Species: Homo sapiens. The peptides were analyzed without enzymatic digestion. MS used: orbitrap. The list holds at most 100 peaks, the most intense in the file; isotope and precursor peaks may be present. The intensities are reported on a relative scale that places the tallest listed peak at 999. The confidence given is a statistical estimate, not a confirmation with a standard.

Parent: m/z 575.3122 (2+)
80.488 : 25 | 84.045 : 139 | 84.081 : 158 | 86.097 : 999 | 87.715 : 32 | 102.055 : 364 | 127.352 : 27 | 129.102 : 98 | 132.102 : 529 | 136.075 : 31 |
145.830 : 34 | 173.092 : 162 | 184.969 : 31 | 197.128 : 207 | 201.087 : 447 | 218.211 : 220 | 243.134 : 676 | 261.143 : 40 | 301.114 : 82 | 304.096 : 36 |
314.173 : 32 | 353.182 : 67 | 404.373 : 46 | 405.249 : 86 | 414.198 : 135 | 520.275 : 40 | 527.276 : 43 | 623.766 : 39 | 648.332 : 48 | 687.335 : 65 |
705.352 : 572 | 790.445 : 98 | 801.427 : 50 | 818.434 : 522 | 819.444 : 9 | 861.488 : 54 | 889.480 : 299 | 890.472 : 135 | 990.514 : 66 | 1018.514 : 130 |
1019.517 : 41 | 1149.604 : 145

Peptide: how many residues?
Residues: 10.

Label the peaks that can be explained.
86.097 (imm(L/I)), 243.134 (y2-H2O), 705.352 (b6), 132.102 (y1), 818.434 (b7), 201.087 (internal-AE), 102.055 (imm(E)), 889.480 (b8), 173.092 (internal-AE-CO), 84.081 (imm(K-NH3)), 1149.604 (p), 84.045 (imm(E-H2O)), 414.198 (internal-IDQG), 1018.514 (b9), 790.445 (a7), 405.249 (b3), 301.114 (internal-DQG), 353.182 (b6++), 687.335 (b6-H2O), 648.332 (b5), 1019.517 (b9 13C), 261.143 (y2), 520.275 (b4), 314.173 (y3-H2O), 136.075 (imm(Y)), 819.444 (b7 13C)

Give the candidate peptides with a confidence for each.
KYIDQGIAEL
Estimated confidence: 0.99

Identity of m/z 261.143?
Assignment for m/z 261.143: y2, i.e. the last 2 residues (EL), charge 1+.

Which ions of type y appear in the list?
y1 and y2.

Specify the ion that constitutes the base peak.
m/z 86.097 represents imm(L/I), namely the immonium ion of leucine or isoleucine.